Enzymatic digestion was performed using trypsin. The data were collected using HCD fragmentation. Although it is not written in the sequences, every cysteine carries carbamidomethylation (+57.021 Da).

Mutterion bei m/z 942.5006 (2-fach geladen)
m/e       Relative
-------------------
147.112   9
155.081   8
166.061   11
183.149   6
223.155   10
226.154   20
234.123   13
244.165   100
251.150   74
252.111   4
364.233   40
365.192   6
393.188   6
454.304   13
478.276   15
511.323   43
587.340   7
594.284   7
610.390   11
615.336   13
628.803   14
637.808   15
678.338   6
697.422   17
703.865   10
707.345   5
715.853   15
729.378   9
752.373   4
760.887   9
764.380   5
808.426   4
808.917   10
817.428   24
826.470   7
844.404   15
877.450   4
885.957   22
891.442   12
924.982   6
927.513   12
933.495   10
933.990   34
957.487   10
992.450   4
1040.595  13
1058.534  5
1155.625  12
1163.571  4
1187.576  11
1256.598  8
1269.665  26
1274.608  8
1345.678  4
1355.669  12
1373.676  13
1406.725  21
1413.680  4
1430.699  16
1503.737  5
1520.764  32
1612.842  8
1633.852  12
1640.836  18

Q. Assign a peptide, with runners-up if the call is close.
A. LHINHNN[Deamidated]LTESVGPLPK
Assignment confidence: very high, 99%
Could also be: nothing close

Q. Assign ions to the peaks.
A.
| m/z | ion |
|---|---|
| 244.17 | y2 |
| 251.15 | b2 |
| 511.32 | y5 |
| 364.23 | b3 |
| 933.99 | parent-NH3²⁺ |
| 1520.76 | y14 |
| 1269.67 | y12 |
| 817.43 | y15²⁺ |
| 885.96 | y16²⁺ |
| 1406.73 | y13 |
| 226.15 | y2-H2O |
| 1640.84 | b15 |
| 697.42 | y7 |
| 1430.70 | b13 |
| 844.40 | b7 |
| 637.81 | b11²⁺ |
| 478.28 | b4 |
| 715.85 | b13²⁺ |
| 628.80 | b11-H2O²⁺ |
| 1373.68 | b12 |
| 454.30 | y4 |
| 1040.60 | y10 |
| 615.34 | b5 |
| 927.51 | y9 |
| 1155.63 | y11 |
| 1355.67 | b12-H2O |
| 1633.85 | y15 |
| 1187.58 | b10 |
| 610.39 | y6 |
| 223.16 | a2 |
| 703.87 | y13²⁺ |
| 957.49 | b8 |
| 933.50 | parent-H2O²⁺ |
| 808.92 | y15-NH3²⁺ |
| 729.38 | b6 |
| 760.89 | y14²⁺ |
| 147.11 | y1 |
| 1274.61 | b11 |
| 1612.84 | a15 |
| 1256.60 | b11-H2O |
| 155.08 | int. GP |
| 587.34 | a5 |
| 826.47 | y8 |
| 365.19 | int. HIN |
| 678.34 | b12-H2O²⁺ |
| 1503.74 | y14-NH3 |
| 764.38 | b14²⁺ |
| 707.35 | b13-NH3²⁺ |
| 1058.53 | b9 |
| 252.11 | int. NH |
| 877.45 | y16-NH3²⁺ |
| 752.37 | y14-NH3²⁺ |
| 1345.68 | a12 |
| 1413.68 | b13-NH3 |
| 808.43 | y15-H2O²⁺ |

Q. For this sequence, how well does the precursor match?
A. By calculation the m/z is 942.5023, which means an error of -1.8 ppm.

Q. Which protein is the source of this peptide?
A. Lumican (LUM, P51884), residues 121 to 137.

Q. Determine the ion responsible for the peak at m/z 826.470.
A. m/z: 826.470 | Ion: y8 | Description: the last 8 residues (ESVGPLPK), charge 1+